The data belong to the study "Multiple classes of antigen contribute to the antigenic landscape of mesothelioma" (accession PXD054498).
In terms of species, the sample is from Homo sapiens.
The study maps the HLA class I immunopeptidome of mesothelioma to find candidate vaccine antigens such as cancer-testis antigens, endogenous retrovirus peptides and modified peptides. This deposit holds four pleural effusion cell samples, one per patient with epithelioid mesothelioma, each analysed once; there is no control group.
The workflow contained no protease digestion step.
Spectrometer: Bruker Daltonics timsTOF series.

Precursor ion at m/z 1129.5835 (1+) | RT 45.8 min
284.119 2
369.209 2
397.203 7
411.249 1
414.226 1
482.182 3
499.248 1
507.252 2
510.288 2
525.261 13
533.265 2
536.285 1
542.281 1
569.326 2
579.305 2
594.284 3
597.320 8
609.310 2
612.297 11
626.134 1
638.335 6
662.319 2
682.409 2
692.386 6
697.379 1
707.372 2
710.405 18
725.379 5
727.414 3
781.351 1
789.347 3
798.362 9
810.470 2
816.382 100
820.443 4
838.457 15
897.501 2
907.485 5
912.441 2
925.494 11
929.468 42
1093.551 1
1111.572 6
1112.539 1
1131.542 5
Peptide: TVLPGELQSW
ID confidence: 99%
PTMs: none
Explained intensity: 85%
Cleavages seen: 7 of 9
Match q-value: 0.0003
Organism: Homo sapiens
Stretches of unproven order: T1-V2, P4-G5
Peak identities:
284.119 2 internal-PGE
369.209 2 unassigned
397.203 7 internal-LPGE
411.249 1 unassigned
414.226 1 unassigned
482.182 3 unassigned
499.248 1 unassigned
507.252 2 unassigned
510.288 2 unassigned
525.261 13 internal-PGELQ
533.265 2 y4
536.285 1 unassigned
542.281 1 unassigned
569.326 2 a6
579.305 2 b6-H2O
594.284 3 unassigned
597.320 8 b6
609.310 2 unassigned
612.297 11 internal-PGELQS
626.134 1 unassigned
638.335 6 unassigned
662.319 2 y5
682.409 2 a7
692.386 6 b7-H2O
697.379 1 unassigned
707.372 2 unassigned
710.405 18 b7
725.379 5 unassigned
727.414 3 unassigned
781.351 1 unassigned
789.347 3 unassigned
798.362 9 y7-H2O
810.470 2 a8
816.382 100 y7
820.443 4 b8-H2O
838.457 15 b8
897.501 2 a9
907.485 5 b9-H2O
912.441 2 y8-NH3
925.494 11 b9
929.468 42 y8
1093.551 1 unassigned
1111.572 6 p-H2O
1112.539 1 p-NH3
1131.542 5 unassigned